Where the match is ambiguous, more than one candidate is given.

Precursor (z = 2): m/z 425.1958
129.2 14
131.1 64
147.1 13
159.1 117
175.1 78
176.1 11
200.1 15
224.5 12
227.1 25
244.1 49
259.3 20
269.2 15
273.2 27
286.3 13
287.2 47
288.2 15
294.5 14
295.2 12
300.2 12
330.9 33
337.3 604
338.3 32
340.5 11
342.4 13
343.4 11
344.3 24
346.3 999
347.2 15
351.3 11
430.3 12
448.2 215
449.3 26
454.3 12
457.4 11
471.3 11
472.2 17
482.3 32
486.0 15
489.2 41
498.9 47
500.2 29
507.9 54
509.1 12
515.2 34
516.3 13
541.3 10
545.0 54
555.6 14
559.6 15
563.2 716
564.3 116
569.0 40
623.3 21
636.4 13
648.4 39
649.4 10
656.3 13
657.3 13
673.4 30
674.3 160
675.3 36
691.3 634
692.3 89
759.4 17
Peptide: SAQDSWR (prob. 99%)
Modified residues: none
Calculated monoisotopic mass: 848.3777 Da
Share of listed intensity explained: 78%
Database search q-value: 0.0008
Protein: Guanosine monophosphate reductase (B9G79_10140, A0A1Z3N8V4)
Species: Bdellovibrio bacteriovorus
Neutral mass: 848.377 Da
Stretches of unproven order: S1-A2
Peak identities: 346.3 y5^2+; 563.2 y4; 691.3 y5; 337.3 y5-H2O^2+; 448.2 y3; 674.3 y5-NH3; 564.3 y4 iso1; 692.3 y5 iso1; 175.1 y1; 131.1 a2; 287.2 b3; 489.2 b5; 675.3 b6; 673.4 y5-H2O; 449.3 y3 iso1; 259.3 a3

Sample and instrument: Experimental condition: organism: Bdellovibrio bacteriovorus; material: cells; extract: sucrose gradient top fraction (soluble cytosolic proteins); method: LTQ Orbitrap Velos, CID, 120 min stepped gradient. Proteolysis was carried out with trypsin. Precursor fragmentation: CID. Expect fragment mass errors of up to 0.5 m/z.